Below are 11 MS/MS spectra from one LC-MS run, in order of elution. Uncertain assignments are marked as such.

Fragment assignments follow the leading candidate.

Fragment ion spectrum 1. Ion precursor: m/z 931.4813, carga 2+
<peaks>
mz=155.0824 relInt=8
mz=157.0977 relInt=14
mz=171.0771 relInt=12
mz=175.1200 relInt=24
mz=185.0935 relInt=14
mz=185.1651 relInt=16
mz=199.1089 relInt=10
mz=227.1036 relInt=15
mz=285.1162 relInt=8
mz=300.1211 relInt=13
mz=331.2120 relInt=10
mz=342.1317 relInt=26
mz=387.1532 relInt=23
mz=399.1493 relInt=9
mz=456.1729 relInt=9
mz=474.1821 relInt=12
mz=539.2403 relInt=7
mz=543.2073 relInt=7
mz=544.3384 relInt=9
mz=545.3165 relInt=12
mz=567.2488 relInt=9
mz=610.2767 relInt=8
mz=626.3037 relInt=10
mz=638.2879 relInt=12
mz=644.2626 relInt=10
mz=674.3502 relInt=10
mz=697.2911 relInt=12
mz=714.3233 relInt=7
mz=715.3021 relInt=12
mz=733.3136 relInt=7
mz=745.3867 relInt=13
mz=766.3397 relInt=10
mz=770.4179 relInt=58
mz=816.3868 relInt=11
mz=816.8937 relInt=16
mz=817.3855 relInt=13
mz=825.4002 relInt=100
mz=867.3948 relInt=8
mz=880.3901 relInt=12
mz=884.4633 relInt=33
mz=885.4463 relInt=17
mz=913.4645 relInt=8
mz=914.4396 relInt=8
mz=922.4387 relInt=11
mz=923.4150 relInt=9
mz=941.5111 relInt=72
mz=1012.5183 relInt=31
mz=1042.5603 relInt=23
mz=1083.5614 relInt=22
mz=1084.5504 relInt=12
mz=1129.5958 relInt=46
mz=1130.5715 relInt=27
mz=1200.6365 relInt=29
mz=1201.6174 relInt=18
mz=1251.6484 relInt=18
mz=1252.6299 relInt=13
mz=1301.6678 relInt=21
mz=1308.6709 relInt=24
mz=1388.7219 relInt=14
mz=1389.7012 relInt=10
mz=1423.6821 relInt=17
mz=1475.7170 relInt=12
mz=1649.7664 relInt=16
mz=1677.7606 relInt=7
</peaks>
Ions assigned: 175.1200 is y1; 331.2120 is y2; 770.4179 is y6; 884.4633 is y7; 1012.5183 is y8; 1083.5614 is y9; 1251.6484 is y11; 1308.6709 is y12; 1423.6821 is y13; 825.4002 is y15^2; 816.3868 is y15-18^2; 816.8937 is y15-17^2; 185.1651 is a2; 342.1317 is int. PED; 399.1493 is int. PEDG
Candidate: VIPEDGPAAQNPENVK(fo)R, good, 90%

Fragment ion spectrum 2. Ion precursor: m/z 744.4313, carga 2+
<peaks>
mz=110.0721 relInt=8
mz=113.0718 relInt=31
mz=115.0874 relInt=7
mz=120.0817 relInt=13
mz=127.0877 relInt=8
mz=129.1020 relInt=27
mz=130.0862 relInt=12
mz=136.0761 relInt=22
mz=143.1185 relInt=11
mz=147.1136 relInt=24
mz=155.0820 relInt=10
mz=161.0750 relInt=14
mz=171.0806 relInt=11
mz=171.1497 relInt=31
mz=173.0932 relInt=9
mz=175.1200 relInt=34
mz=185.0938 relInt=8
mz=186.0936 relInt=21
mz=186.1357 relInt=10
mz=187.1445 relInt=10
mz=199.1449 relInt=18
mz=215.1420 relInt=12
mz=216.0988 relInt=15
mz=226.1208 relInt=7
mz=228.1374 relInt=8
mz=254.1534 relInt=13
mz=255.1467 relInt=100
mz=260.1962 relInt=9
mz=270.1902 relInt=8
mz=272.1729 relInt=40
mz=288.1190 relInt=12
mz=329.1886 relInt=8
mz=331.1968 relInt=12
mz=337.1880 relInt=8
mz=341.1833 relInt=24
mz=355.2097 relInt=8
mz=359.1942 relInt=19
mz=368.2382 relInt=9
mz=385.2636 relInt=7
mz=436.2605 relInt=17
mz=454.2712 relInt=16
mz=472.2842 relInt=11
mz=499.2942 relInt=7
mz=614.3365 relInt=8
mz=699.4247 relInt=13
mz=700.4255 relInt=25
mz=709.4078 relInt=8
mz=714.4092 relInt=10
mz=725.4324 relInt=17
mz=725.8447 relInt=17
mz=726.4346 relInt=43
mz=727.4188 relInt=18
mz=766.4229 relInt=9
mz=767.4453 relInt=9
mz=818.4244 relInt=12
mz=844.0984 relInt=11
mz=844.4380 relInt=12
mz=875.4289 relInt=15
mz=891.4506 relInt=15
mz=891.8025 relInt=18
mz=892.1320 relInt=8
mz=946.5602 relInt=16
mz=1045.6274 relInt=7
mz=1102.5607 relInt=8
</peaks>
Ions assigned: 147.1136 is y1; 946.5602 is y8; 1045.6274 is y9; 228.1374 is b3; 129.1020 is y1-18; 130.0862 is y1-17
Candidate: AGVNTVTTLVENK(me)K, speculative, 25%; AGVNTVTTLVE(me)NKK, speculative, 10%
Too few site-determining ions to place the modification firmly.

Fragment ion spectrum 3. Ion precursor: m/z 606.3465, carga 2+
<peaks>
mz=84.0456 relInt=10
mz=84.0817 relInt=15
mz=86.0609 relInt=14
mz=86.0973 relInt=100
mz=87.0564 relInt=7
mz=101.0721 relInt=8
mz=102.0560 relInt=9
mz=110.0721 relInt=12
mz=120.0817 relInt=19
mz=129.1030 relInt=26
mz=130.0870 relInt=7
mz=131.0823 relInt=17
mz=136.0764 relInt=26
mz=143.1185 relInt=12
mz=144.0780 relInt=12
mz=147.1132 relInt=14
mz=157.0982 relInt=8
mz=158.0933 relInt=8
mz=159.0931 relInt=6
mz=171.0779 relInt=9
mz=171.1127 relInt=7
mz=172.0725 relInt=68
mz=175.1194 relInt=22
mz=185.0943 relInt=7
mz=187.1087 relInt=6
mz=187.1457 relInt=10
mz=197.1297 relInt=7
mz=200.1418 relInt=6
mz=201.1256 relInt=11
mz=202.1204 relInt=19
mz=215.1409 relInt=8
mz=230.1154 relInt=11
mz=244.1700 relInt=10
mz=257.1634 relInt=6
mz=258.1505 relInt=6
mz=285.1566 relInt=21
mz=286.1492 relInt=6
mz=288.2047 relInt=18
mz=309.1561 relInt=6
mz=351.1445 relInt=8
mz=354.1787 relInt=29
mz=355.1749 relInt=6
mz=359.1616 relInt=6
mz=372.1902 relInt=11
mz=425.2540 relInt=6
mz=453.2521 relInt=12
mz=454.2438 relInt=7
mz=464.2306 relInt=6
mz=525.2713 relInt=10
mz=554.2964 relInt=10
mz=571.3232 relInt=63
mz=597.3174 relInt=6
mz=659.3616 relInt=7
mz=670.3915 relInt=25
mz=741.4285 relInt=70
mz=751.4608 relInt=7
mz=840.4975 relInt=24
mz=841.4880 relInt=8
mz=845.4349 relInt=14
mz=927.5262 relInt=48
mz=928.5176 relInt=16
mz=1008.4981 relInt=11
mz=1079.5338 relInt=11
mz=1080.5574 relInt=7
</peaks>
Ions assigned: 175.1194 is y1; 288.2047 is y2; 571.3232 is y5; 670.3915 is y6; 741.4285 is y7; 840.4975 is y8; 927.5262 is y9; 172.0725 is b2; 285.1566 is b3; 372.1902 is b4; 158.0933 is y1-17; 554.2964 is y5-17; 354.1787 is b4-18; 453.2521 is b5-18; 87.0564 is a1; 144.0780 is a2; 257.1634 is a3; 143.1185 is int. GL-28; 171.1127 is int. GL; 187.1087 is int. SV; 197.1297 is int. VP; 201.1256 is int. LS; 84.0456 is immonium E-18; 86.0973 is immonium L/I; 102.0560 is immonium E
Candidate: (cam)-GGLSVAVPGEIR, fair, 70%

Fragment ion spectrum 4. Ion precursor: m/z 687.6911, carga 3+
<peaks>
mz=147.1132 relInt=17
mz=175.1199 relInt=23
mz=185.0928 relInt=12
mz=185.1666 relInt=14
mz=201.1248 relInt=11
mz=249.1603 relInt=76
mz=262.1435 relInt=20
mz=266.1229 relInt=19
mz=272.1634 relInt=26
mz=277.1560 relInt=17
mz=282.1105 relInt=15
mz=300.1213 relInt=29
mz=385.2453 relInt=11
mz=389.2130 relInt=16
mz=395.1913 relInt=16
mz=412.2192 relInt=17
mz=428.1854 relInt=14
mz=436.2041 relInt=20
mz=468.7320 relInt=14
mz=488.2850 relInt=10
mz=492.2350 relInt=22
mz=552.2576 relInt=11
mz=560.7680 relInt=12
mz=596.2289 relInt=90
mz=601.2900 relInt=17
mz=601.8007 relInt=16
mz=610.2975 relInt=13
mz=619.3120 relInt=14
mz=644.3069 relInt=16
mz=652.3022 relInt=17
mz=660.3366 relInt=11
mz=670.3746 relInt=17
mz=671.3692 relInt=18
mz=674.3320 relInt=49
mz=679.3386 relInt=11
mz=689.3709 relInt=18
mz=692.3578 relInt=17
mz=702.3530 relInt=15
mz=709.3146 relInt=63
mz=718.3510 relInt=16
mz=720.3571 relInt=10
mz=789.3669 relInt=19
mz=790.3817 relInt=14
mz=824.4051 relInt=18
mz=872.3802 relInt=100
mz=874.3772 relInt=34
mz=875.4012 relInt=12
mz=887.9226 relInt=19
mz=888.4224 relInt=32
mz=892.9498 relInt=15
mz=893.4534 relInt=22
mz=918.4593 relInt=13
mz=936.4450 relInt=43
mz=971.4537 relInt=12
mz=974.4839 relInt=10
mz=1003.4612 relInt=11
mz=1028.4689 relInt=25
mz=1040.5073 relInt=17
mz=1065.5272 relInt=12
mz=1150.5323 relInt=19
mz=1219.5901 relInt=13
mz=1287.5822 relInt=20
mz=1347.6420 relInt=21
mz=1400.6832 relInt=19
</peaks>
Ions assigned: 147.1132 is y1; 262.1435 is y2; 492.2350 is y4; 692.3578 is y6; 1150.5323 is y10; 1287.5822 is y11; 644.3069 is y11^2; 1400.6832 is y12; 892.9498 is y16^2; 974.4839 is y17^2; 277.1560 is b2; 674.3320 is y6-18; 249.1603 is a2; 272.1634 is int. SAL; 385.2453 is int. SALI; 893.4534 is y16^2 isotope
Candidate: IYSALILHDDEVTVTEDK, good, 90%

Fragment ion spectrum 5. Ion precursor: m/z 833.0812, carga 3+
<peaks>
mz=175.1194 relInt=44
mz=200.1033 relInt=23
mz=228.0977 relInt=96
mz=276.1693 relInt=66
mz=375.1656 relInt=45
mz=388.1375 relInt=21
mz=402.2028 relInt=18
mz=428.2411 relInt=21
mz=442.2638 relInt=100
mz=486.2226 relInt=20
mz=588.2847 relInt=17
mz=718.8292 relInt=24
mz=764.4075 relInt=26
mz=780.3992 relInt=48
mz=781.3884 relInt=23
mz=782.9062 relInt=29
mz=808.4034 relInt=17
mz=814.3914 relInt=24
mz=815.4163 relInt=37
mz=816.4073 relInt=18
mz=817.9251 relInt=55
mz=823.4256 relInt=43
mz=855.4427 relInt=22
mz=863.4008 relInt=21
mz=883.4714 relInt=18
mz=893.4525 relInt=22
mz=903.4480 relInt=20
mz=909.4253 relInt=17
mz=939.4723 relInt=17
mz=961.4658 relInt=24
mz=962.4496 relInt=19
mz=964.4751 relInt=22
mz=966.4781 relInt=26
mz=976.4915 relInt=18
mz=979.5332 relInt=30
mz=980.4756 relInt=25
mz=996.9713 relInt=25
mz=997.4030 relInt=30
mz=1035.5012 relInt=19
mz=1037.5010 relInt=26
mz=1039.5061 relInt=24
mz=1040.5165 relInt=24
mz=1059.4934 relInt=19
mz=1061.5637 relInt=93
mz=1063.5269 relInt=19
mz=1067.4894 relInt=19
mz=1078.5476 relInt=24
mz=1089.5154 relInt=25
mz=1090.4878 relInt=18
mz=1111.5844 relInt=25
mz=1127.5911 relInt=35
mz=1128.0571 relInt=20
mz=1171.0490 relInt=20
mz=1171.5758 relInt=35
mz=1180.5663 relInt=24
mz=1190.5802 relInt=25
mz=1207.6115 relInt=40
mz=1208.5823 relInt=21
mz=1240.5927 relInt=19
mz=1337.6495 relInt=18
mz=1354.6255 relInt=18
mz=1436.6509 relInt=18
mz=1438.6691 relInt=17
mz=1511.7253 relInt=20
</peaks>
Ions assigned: 175.1194 is y1; 276.1693 is y2; 1061.5637 is y9; 1337.6495 is y11; 1063.5269 is y18^2; 808.4034 is b8; 1059.4934 is b10; 1436.6509 is b13; 718.8292 is b13^2; 1190.5802 is y21-18^2; 780.3992 is a8
Candidate: VSGQGLHEGH(cam)TFEPAEFIIDTR, speculative, 15%; VSGQGLH(cam)EGHTFEPAEFIIDTR, speculative, 10%; (cam)-VSGQGLHEGHTFEPAEFIIDTR, speculative, 10%
Too few site-determining ions to place the modification firmly.

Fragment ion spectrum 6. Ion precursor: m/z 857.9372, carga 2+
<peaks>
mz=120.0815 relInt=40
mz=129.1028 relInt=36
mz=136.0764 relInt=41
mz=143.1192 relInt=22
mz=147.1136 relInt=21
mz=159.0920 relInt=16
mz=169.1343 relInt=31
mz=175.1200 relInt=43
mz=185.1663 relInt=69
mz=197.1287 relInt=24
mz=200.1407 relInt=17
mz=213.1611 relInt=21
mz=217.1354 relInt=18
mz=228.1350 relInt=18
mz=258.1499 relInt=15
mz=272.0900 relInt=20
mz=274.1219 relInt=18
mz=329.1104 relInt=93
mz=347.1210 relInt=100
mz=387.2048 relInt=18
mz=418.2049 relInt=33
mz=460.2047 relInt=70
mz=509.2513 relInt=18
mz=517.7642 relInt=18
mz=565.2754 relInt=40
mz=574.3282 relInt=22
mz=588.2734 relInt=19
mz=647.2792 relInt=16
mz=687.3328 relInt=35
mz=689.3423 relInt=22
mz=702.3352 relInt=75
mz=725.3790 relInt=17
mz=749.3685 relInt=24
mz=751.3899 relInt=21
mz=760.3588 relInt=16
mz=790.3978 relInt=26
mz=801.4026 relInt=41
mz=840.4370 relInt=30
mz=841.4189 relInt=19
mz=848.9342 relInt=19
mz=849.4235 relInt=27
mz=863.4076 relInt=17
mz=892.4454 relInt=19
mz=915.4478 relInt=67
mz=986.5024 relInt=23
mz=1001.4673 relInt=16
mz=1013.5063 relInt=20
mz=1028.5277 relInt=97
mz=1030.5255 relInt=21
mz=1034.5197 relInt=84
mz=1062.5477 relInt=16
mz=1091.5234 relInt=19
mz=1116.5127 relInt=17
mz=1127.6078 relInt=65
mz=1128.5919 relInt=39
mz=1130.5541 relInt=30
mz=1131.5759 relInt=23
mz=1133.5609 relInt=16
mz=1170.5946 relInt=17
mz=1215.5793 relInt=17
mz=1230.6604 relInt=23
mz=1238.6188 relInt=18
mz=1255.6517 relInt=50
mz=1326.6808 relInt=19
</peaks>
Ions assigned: 175.1200 is y1; 418.2049 is y4; 565.2754 is y5; 702.3352 is y6; 801.4026 is y7; 915.4478 is y8; 1028.5277 is y9; 1127.6078 is y10; 1255.6517 is y11; 347.1210 is b4; 460.2047 is b5; 687.3328 is b7; 1238.6188 is y11-17; 272.0900 is b3-18; 329.1104 is b4-18; 1133.5609 is b11-17; 848.9342 is precursor-18^2; 849.4235 is precursor-17^2; 185.1663 is int. VL-28; 200.1407 is int. QV-28; 213.1611 is int. VL; 228.1350 is int. QV; 120.0815 is immonium F
Candidate: (fo)-SSSGLQVLNVHFGGER, good, 90%

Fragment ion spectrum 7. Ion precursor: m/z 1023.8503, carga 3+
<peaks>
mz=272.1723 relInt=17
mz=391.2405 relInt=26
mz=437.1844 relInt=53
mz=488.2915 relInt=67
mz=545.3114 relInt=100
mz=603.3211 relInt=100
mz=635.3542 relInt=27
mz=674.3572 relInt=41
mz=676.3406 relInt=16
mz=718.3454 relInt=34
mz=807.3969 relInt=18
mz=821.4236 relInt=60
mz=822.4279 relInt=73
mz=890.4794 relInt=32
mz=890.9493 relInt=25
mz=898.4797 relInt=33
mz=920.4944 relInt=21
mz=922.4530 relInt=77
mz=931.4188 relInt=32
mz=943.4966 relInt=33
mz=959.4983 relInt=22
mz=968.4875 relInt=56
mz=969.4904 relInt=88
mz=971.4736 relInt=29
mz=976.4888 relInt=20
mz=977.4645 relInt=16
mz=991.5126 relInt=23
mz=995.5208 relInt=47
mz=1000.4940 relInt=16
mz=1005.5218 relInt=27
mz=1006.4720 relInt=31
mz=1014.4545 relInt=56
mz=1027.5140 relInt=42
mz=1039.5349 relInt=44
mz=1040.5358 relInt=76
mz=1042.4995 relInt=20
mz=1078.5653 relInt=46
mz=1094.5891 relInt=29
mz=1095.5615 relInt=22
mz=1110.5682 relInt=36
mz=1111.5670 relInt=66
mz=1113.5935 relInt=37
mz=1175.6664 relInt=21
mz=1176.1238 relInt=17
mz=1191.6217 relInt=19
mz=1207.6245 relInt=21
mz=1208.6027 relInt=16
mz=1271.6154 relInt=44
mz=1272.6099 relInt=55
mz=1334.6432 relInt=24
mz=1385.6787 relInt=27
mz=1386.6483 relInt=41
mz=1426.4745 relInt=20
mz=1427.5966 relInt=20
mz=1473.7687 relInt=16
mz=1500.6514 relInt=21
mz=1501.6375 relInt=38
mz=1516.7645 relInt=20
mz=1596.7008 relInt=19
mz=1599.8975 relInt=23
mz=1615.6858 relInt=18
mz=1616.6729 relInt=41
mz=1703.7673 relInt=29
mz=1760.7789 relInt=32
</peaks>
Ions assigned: none
Candidate: none found

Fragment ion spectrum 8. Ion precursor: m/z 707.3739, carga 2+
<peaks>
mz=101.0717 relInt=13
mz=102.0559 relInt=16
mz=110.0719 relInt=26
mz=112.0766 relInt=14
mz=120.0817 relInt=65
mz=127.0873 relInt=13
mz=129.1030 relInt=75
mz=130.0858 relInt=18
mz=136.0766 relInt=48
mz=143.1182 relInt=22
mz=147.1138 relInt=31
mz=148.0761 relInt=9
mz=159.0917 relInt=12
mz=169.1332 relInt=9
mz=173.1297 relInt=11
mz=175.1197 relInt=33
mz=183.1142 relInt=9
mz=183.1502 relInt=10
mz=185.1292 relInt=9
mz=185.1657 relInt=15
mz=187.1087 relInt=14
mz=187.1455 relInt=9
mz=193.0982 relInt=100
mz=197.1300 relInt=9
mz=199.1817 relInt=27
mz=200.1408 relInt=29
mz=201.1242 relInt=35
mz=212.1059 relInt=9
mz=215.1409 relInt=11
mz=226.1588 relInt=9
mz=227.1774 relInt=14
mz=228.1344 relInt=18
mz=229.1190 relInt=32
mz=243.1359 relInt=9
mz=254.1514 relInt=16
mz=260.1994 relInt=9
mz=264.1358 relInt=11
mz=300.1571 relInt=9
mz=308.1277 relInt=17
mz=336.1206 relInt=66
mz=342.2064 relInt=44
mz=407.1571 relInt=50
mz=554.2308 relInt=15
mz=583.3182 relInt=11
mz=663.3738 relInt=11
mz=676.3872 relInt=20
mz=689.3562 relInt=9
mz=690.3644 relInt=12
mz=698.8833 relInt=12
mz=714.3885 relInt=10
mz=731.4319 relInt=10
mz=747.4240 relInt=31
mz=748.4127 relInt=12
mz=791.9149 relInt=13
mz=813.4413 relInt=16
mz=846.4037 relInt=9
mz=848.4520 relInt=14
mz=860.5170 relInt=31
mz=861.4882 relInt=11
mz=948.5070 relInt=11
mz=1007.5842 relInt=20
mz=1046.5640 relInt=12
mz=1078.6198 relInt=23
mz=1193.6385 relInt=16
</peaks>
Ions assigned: 147.1138 is y1; 260.1994 is y2; 676.3872 is y6; 747.4240 is y7; 860.5170 is y8; 1007.5842 is y9; 1078.6198 is y10; 1193.6385 is y11; 336.1206 is b2; 407.1571 is b3; 554.2308 is b4; 129.1030 is y1-18; 130.0858 is y1-17; 193.0982 is a1; 308.1277 is a2; 173.1297 is int. SL-28; 183.1142 is int. SL-18; 185.1292 is int. LA; 199.1817 is int. LI-28; 201.1242 is int. SL; 227.1774 is int. LI; 102.0559 is immonium E; 120.0817 is immonium F; 136.0766 is immonium Y
Candidate: (cam)-YDAFLASESLIK, good, 85%

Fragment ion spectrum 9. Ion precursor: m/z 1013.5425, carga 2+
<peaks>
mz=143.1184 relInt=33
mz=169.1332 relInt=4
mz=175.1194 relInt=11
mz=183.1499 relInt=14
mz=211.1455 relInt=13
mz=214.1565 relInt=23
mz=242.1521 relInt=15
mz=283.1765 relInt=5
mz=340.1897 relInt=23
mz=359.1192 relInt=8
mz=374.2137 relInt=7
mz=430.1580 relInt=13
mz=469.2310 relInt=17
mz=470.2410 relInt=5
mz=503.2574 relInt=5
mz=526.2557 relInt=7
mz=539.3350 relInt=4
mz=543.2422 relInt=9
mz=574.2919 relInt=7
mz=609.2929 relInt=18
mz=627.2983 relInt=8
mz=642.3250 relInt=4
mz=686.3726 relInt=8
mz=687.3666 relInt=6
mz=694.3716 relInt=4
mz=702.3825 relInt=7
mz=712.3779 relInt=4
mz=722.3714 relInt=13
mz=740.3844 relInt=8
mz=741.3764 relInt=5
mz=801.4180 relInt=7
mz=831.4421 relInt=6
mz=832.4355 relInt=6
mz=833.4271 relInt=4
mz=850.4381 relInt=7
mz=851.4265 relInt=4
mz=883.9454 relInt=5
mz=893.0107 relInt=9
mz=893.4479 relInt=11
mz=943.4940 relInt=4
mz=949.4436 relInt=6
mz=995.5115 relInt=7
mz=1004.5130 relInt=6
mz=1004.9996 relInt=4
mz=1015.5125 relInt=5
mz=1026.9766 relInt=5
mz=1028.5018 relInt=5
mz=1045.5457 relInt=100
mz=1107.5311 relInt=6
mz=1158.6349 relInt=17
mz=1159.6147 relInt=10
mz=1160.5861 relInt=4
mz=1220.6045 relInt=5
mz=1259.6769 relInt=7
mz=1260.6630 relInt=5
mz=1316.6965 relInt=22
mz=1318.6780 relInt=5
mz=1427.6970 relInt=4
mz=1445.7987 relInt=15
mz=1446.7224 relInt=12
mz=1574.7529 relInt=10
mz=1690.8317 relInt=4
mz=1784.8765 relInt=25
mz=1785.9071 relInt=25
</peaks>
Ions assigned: 175.1194 is y1; 374.2137 is y3; 503.2574 is y4; 574.2919 is y5; 687.3666 is y6; 801.4180 is y7; 1045.5457 is y9; 1158.6349 is y10; 1259.6769 is y11; 1316.6965 is y12; 1574.7529 is y14; 242.1521 is b2; 1028.5018 is y9-17; 883.9454 is y16-18^2; 850.4381 is b8-18; 143.1184 is a1; 214.1565 is a2; 1004.5130 is precursor-18^2; 183.1499 is int. PL-28; 211.1455 is int. PL; 340.1897 is int. PLE; 469.2310 is int. PLEE; 627.2983 is int. PLEEGT
Candidate: (cam)-IAPLEEGTLPFNLAEAQR, fair, 70%

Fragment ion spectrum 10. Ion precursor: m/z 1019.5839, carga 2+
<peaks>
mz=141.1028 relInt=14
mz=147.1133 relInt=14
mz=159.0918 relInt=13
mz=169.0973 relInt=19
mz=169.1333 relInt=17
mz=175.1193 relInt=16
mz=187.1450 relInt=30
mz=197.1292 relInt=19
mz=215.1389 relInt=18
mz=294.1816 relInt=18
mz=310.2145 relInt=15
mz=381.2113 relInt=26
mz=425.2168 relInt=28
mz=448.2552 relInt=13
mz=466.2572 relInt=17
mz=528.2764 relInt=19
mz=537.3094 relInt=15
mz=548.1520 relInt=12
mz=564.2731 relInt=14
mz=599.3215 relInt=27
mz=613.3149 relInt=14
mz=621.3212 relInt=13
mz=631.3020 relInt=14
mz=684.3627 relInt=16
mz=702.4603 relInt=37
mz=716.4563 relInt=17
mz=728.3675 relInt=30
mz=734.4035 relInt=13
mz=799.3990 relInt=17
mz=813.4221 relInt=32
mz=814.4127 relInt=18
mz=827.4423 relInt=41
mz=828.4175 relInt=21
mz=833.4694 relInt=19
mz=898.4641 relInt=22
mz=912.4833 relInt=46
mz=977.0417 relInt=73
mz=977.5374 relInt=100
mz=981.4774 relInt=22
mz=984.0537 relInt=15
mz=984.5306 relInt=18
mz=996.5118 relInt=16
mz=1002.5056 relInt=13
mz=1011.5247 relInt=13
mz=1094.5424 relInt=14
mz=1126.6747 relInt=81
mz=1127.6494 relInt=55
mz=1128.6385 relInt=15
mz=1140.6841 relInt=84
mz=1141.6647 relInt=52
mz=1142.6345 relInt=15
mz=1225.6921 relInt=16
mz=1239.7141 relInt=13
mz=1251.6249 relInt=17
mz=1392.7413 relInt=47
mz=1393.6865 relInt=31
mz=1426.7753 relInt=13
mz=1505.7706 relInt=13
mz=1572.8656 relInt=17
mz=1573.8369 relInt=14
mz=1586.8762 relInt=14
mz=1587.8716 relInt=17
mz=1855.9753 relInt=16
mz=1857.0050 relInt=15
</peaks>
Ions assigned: 147.1133 is y1; 294.1816 is y2; 702.4603 is y6; 1126.6747 is y10; 1586.8762 is y14; 984.0537 is y18^2; 169.0973 is b2; 599.3215 is b6; 813.4221 is b8; 912.4833 is b9; 141.1028 is a2; 310.2145 is int. PVL; 381.2113 is int. PPSV; 425.2168 is int. PQAQ; 1587.8716 is y14 isotope
Candidate: APPSVFAE(me)VPQAQPVLVFK, tentative, 50%

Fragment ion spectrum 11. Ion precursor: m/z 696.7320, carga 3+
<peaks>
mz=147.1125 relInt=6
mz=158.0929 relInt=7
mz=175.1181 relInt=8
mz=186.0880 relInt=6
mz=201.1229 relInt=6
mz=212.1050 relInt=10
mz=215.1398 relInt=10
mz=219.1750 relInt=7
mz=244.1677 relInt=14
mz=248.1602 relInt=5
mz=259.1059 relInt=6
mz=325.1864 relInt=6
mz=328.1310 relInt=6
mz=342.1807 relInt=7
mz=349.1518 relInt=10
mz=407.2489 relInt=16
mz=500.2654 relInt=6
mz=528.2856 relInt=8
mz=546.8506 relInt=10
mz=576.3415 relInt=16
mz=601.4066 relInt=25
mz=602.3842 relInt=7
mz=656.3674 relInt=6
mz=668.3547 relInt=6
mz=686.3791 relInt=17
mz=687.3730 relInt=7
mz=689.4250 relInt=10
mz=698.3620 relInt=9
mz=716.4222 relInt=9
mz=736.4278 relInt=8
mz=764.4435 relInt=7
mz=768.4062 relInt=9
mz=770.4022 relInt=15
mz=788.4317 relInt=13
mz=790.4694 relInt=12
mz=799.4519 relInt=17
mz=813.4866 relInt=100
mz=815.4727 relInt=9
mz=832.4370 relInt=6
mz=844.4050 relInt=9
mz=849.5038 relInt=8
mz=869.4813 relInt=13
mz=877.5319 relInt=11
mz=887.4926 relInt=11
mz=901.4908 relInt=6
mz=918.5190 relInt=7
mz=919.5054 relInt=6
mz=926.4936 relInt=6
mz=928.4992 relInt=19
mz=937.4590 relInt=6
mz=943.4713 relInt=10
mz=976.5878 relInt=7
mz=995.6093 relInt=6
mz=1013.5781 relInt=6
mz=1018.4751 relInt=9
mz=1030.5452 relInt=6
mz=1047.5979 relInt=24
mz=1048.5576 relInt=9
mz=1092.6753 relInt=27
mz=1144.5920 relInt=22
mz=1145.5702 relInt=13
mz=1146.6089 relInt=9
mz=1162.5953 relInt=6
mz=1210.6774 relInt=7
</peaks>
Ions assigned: 175.1181 is y1; 601.4066 is y5; 716.4222 is y6; 813.4866 is y7; 407.2489 is y7^2; 500.2654 is b4; 686.3791 is b6; 799.4519 is b7; 928.4992 is b8; 1162.5953 is b10; 158.0929 is y1-17; 668.3547 is b6-18; 1144.5920 is b10-18; 1145.5702 is b10-17; 244.1677 is a2
Candidate: EK(me)LDSVIEFSIPDSLLIR, tentative, 50%; E(me)KLDSVIEFSIPDSLLIR, speculative, 20%; EKLD(me)SVIEFSIPDSLLIR, speculative, 15%
Too few site-determining ions to place the modification firmly.

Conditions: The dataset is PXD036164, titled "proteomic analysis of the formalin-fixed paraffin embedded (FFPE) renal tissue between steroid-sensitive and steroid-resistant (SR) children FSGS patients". organism=Homo sapiens. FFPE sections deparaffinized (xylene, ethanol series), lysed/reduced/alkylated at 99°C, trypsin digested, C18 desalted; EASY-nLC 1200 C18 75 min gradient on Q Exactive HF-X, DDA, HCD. The sample: material: kidney biopsy, formalin-fixed paraffin-embedded; clinical group: focal segmental glomerulosclerosis (children). The enzyme used for digestion was trypsin. Fragmented using HCD.